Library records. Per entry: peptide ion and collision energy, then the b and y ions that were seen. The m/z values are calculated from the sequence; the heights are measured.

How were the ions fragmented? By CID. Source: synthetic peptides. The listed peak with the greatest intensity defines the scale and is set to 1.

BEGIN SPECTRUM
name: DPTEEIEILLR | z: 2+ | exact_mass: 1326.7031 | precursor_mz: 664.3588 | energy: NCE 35
213.0870 = 0.061 (b2)
288.2030 = 0.313 (y2)
314.1347 = 0.123 (b3)
322.2105 = 0.001 (y5++)
401.2871 = 0.479 (y3)
443.1772 = 0.212 (b4)
443.2738 = 0.212 (y7++)
507.7951 = 0.008 (y8++)
514.3712 = 0.402 (y4)
558.3190 = 0.179 (y9++)
572.2198 = 0.420 (b5)
606.8453 = 0.236 (y10++)
643.4138 = 0.770 (y5)
685.3039 = 0.324 (b6)
756.4978 = 0.640 (y6)
814.3465 = 0.259 (b7)
885.5404 = 1.000 (y7)
927.4305 = 0.321 (b8)
1014.5830 = 0.372 (y8)
1040.5146 = 0.301 (b9)
1115.6306 = 0.187 (y9)
1153.5988 = 0.121 (b10)
1212.6835 = 0.001 (y10)
END SPECTRUM

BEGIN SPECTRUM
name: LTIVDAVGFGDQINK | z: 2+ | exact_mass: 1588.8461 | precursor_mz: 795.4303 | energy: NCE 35
261.1557 = 0.064 (y2)
328.2231 = 0.025 (b3)
374.2398 = 0.047 (y3)
411.2112 = 0.011 (y7++)
427.2915 = 0.039 (b4)
439.7220 = 0.001 (y8++)
489.2562 = 0.002 (y9++)
502.2984 = 0.051 (y4)
524.7747 = 0.023 (y10++)
542.3184 = 0.044 (b5)
582.2882 = 0.018 (y11++)
613.3555 = 0.090 (b6)
617.3253 = 0.093 (y5)
631.8224 = 0.016 (y12++)
674.3468 = 0.365 (y6)
688.3644 = 0.046 (y13++)
712.4240 = 0.217 (b7)
738.8883 = 0.012 (y14++)
769.4454 = 0.091 (b8)
821.4152 = 0.269 (y7)
878.4366 = 1.000 (y8)
916.5139 = 0.139 (b9)
973.5353 = 0.042 (b10)
977.5051 = 0.246 (y9)
1048.5422 = 0.134 (y10)
1088.5623 = 0.038 (b11)
1163.5691 = 0.241 (y11)
1216.6208 = 0.058 (b12)
1262.6376 = 0.102 (y12)
1329.7048 = 0.132 (b13)
1375.7216 = 0.022 (y13)
1443.7478 = 0.066 (b14)
1476.7693 = 0.001 (y14)
END SPECTRUM

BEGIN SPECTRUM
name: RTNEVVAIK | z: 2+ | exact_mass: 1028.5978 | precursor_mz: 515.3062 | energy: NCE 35
147.1128 = 0.043 (y1)
251.1244 = 0.002 (b4++)
258.1561 = 0.005 (b2)
260.1969 = 0.162 (y2)
300.6586 = 0.056 (b5++)
329.7103 = 0.001 (y6++)
331.2340 = 0.165 (y3)
350.1928 = 0.183 (b6++)
372.1990 = 0.033 (b3)
385.7114 = 0.136 (b7++)
386.7318 = 0.005 (y7++)
430.3024 = 0.067 (y4)
437.2556 = 0.002 (y8++)
442.2534 = 0.011 (b8++)
501.2416 = 0.177 (b4)
529.3708 = 0.077 (y5)
600.3100 = 0.270 (b5)
658.4134 = 0.007 (y6)
699.3784 = 0.477 (b6)
770.4155 = 1.000 (b7)
772.4564 = 0.022 (y7)
873.5040 = 0.028 (y8)
883.4996 = 0.692 (b8)
END SPECTRUM

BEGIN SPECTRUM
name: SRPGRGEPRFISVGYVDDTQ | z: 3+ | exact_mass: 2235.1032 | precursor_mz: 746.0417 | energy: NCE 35
244.1404 = 0.071 (b2)
248.1241 = 0.037 (y2)
277.6615 = 0.034 (b5++)
306.1722 = 0.033 (b6++)
341.1932 = 0.010 (b3)
363.1510 = 0.016 (y3)
370.6935 = 1.000 (b7++)
398.2146 = 0.015 (b4)
478.1780 = 0.023 (y4)
497.2705 = 0.150 (b9++)
554.3157 = 0.259 (b5)
577.2464 = 0.047 (y5)
611.3372 = 0.026 (b6)
627.3467 = 0.094 (b11++)
670.8627 = 0.050 (b12++)
700.3463 = 0.023 (y12++)
720.3969 = 0.095 (b13++)
740.3098 = 0.087 (y6)
740.3798 = 0.087 (b7)
748.8726 = 0.013 (y13++)
748.9077 = 0.013 (b14++)
797.3312 = 0.037 (y7)
813.3939 = 0.018 (y14++)
830.4393 = 0.225 (b15++)
837.4326 = 0.007 (b8)
879.9736 = 0.207 (b16++)
896.3996 = 0.029 (y8)
937.4870 = 0.236 (b17++)
948.4659 = 0.007 (y17++)
983.4316 = 0.032 (y9)
993.5337 = 0.022 (b9)
995.0005 = 0.176 (b18++)
996.9923 = 0.743 (y18++)
1045.5243 = 0.154 (b19++)
1096.5157 = 0.003 (y10)
1140.6021 = 0.001 (b10)
1243.5841 = 0.013 (y11)
1253.6862 = 0.004 (b11)
1496.7380 = 0.233 (y13)
1496.8081 = 0.233 (b14)
1625.7805 = 0.003 (y14)
1682.8020 = 0.006 (y15)
END SPECTRUM

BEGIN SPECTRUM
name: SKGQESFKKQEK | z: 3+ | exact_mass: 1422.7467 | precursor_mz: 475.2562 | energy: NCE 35
147.1128 = 0.011 (y1)
201.1108 = 0.002 (b4++)
216.1343 = 0.086 (b2)
265.6321 = 0.001 (b5++)
266.6581 = 0.007 (y4++)
273.1557 = 0.005 (b3)
276.1554 = 0.009 (y2)
309.1481 = 0.003 (b6++)
330.7056 = 0.010 (y5++)
401.2143 = 0.008 (b4)
404.2140 = 0.026 (y3)
404.2398 = 0.026 (y6++)
446.7298 = 0.110 (b8++)
447.7558 = 0.114 (y7++)
510.7773 = 0.016 (b9++)
512.2771 = 0.031 (y8++)
530.2569 = 0.036 (b5)
532.3090 = 0.074 (y4)
574.8066 = 0.033 (b10++)
576.3064 = 0.021 (y9++)
604.8171 = 1.000 (y10++)
617.2889 = 0.013 (b6)
639.3279 = 0.111 (b11++)
660.4039 = 0.037 (y5)
668.8646 = 0.019 (y11++)
764.3574 = 0.013 (b7)
807.4723 = 0.009 (y6)
892.4523 = 0.007 (b8)
894.5043 = 0.011 (y7)
1020.5472 = 0.003 (b9)
1023.5469 = 0.006 (y8)
1148.6058 = 0.001 (b10)
END SPECTRUM

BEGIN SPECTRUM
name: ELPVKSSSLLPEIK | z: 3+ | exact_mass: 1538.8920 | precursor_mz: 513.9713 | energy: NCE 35
243.1339 = 0.174 (b2)
260.1969 = 0.048 (y2)
300.1918 = 0.101 (y5++)
340.1867 = 0.018 (b3)
356.7338 = 0.101 (y6++)
371.2107 = 0.002 (b7++)
389.2395 = 0.019 (y3)
400.2498 = 0.079 (y7++)
414.7267 = 0.006 (b8++)
439.2551 = 0.058 (b4)
443.7658 = 0.028 (y8++)
471.2687 = 0.023 (b9++)
486.2922 = 1.000 (y4)
487.2819 = 0.300 (y9++)
527.8108 = 0.024 (b10++)
551.3293 = 0.100 (y10++)
599.3763 = 0.255 (y5)
640.8585 = 0.019 (b12++)
649.3900 = 0.912 (y12++)
654.3821 = 0.001 (b6)
697.4005 = 0.020 (b13++)
712.4603 = 0.077 (y6)
741.4141 = 0.001 (b7)
799.4924 = 0.029 (y7)
828.4462 = 0.001 (b8)
886.5244 = 0.004 (y8)
941.5302 = 0.006 (b9)
973.5565 = 0.001 (y9)
1054.6143 = 0.005 (b10)
END SPECTRUM

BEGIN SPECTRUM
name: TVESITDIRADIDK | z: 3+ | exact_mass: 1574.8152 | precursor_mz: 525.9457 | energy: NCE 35
188.1155 = 0.001 (y3++)
201.1234 = 0.046 (b2)
262.1397 = 0.001 (y2)
281.1476 = 0.001 (y5++)
330.1660 = 0.008 (b3)
359.1981 = 0.001 (y6++)
375.2238 = 0.005 (y3)
415.7402 = 0.091 (y7++)
417.1980 = 0.004 (b4)
473.2536 = 0.011 (y8++)
490.2508 = 0.002 (y4)
508.2746 = 0.010 (b9++)
530.2820 = 0.001 (b5)
561.2878 = 0.002 (y5)
580.3195 = 0.016 (y10++)
601.3066 = 0.002 (b11++)
623.8355 = 0.094 (y11++)
631.3297 = 0.004 (b6)
657.8486 = 0.001 (b12++)
688.3568 = 1.000 (y12++)
715.3621 = 0.004 (b13++)
717.3890 = 0.001 (y6)
737.8910 = 0.010 (y13++)
746.3567 = 0.009 (b7)
830.4730 = 0.002 (y7)
859.4407 = 0.001 (b8)
945.5000 = 0.001 (y8)
1015.5419 = 0.001 (b9)
1046.5476 = 0.001 (y9)
1086.5790 = 0.001 (b10)
END SPECTRUM

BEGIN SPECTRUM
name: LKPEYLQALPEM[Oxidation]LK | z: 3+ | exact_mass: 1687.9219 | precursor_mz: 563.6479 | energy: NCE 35
170.1232 = 0.001 (b3++)
234.6445 = 0.001 (b4++)
242.1863 = 0.057 (b2)
260.1969 = 0.011 (y2)
268.6411 = 0.001 (y4++)
317.1674 = 0.101 (y5++)
339.2391 = 0.001 (b3)
372.7182 = 0.010 (b6++)
373.7095 = 0.045 (y6++)
407.2323 = 0.007 (y3)
409.2280 = 0.012 (y7++)
436.7475 = 0.074 (b7++)
468.2816 = 0.005 (b4)
472.2660 = 0.152 (b8++)
473.2573 = 0.045 (y8++)
528.8080 = 0.441 (b9++)
529.7994 = 0.052 (y9++)
536.2748 = 0.017 (y4)
611.3311 = 0.005 (y10++)
631.3450 = 0.059 (b5)
633.3276 = 1.000 (y5)
641.8557 = 0.001 (b11++)
715.3734 = 0.086 (b12++)
724.3787 = 0.215 (y12++)
744.4291 = 0.050 (b6)
746.4117 = 0.074 (y6)
771.9155 = 0.023 (b13++)
788.4262 = 0.004 (y13++)
817.4488 = 0.098 (y7)
872.4876 = 0.018 (b7)
943.5247 = 0.104 (b8)
945.5074 = 0.014 (y8)
1056.6088 = 0.042 (b9)
1058.5914 = 0.003 (y9)
END SPECTRUM

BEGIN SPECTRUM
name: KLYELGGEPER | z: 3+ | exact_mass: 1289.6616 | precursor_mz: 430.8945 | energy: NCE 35
121.5968 = 0.001 (b2++)
175.1190 = 0.045 (y1)
201.1108 = 0.342 (y3++)
203.1284 = 0.002 (b3++)
242.1863 = 0.039 (b2)
265.6321 = 0.028 (y4++)
294.1428 = 0.115 (y5++)
304.1616 = 0.043 (y2)
322.6536 = 0.244 (y6++)
324.1918 = 0.060 (b5++)
352.7025 = 0.169 (b6++)
379.1956 = 0.076 (y7++)
381.2133 = 0.084 (b7++)
401.2143 = 1.000 (y3)
405.2496 = 0.074 (b3)
443.7169 = 0.009 (y8++)
445.7346 = 0.693 (b8++)
494.2609 = 0.010 (b9++)
525.2485 = 0.036 (y9++)
530.2569 = 0.060 (y4)
534.2922 = 0.174 (b4)
558.7822 = 0.017 (b10++)
581.7906 = 0.365 (y10++)
587.2784 = 0.147 (y5)
644.2998 = 0.112 (y6)
647.3763 = 0.249 (b5)
704.3978 = 0.148 (b6)
757.3839 = 0.002 (y7)
761.4192 = 0.060 (b7)
886.4265 = 0.001 (y8)
890.4618 = 0.115 (b8)
987.5146 = 0.002 (b9)
END SPECTRUM

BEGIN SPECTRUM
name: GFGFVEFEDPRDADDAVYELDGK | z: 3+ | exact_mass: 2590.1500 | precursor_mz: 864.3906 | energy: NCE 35
262.1186 = 0.016 (b3)
281.1476 = 0.002 (y5++)
319.1612 = 0.006 (y3)
409.1870 = 0.074 (b4)
412.2134 = 0.012 (y7++)
432.2453 = 0.012 (y4)
447.7320 = 0.008 (y8++)
505.2455 = 0.017 (y9++)
508.2554 = 0.067 (b5)
561.2878 = 0.020 (y5)
598.2775 = 0.015 (y11++)
637.2980 = 0.042 (b6)
641.2986 = 0.096 (b11++)
724.3512 = 0.074 (y6)
734.3306 = 0.095 (b13++)
782.3679 = 1.000 (y14++)
784.3665 = 0.072 (b7)
791.8441 = 0.058 (b14++)
823.4196 = 0.068 (y7)
839.8814 = 0.164 (y15++)
884.8761 = 0.085 (b16++)
894.4567 = 0.067 (y8)
904.4026 = 0.112 (y16++)
913.4091 = 0.043 (b8)
934.4103 = 0.073 (b17++)
977.9369 = 0.297 (y17++)
1009.4836 = 0.051 (y9)
1028.4360 = 0.287 (b9)
1042.4581 = 0.638 (y18++)
1080.4633 = 0.030 (b19++)
1091.9924 = 0.395 (y19++)
1124.5106 = 0.067 (y10)
1125.4888 = 0.037 (b10)
1137.0052 = 0.030 (b20++)
1165.5266 = 0.106 (y20++)
1194.0374 = 0.275 (y21++)
1194.5188 = 0.275 (b21++)
1195.5477 = 0.055 (y11)
1223.0295 = 0.019 (b22++)
1267.5715 = 0.011 (y22++)
1281.5898 = 0.022 (b11)
1310.5747 = 0.016 (y12)
1396.6168 = 0.002 (b12)
1466.6758 = 0.006 (y13)
1467.6539 = 0.023 (b13)
1563.7285 = 0.031 (y14)
1582.6809 = 0.012 (b14)
END SPECTRUM